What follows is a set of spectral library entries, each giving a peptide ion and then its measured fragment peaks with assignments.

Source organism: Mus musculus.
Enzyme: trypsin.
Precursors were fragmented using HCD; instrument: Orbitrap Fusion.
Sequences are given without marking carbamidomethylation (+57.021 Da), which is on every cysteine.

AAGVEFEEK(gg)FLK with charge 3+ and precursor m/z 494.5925
```text
102.055,144 "immonium E"
115.050,48
115.086,938 "a2"
120.081,291 "immonium F"
129.065,49 "internal-AG"
129.102,999 "y1-18"
130.086,206 "y1-17"
136.076,94
143.081,537 "b2"
147.113,419 "y1"
157.097,484 "internal-GV"
173.467,58
182.081,52
183.113,54
200.103,178 "b3"
201.123,142 "internal-VE-28"
228.134,123 "internal-AGV"
229.117,112 "internal-VE"
231.113,161
249.123,238 "internal-EF-28"
259.110,78
260.197,202 "y2"
271.176,123 "a4"
277.118,113 "internal-EF"
286.140,220 "internal-GVE"
299.172,46 "b4"
357.178,81 "internal-AGVE"
390.212,53 "internal-K(gg)F"
407.264,302 "y3"
416.733,48
445.244,45 "y6-18^2"
483.219,54 "internal-EEK(gg)-18"
501.234,70 "internal-EEK(gg)"
503.296,127 "internal-K(gg)FL"
519.258,61 "internal-EK(gg)F"
526.278,80
527.781,60 "y7^2"
528.283,63 "y7^2 13C"
554.787,96
583.298,144 "y8-18^2"
613.337,58
614.330,58
632.350,57
648.299,84 "internal-FEEK(gg)"
649.405,358 "y4"
721.423,58
759.332,44
760.446,111
761.403,67
778.449,564 "y5"
795.369,78
850.471,74
889.477,158 "y6-18"
907.489,766 "y6"
924.416,49
940.515,52
997.537,88
1019.500,45
1036.545,49 "y7-18"
1037.524,68 "y7-17"
1054.556,913 "y7"
1069.559,49
1165.592,198 "y8-18"
1183.599,554 "y8"
```
How sure: 0.99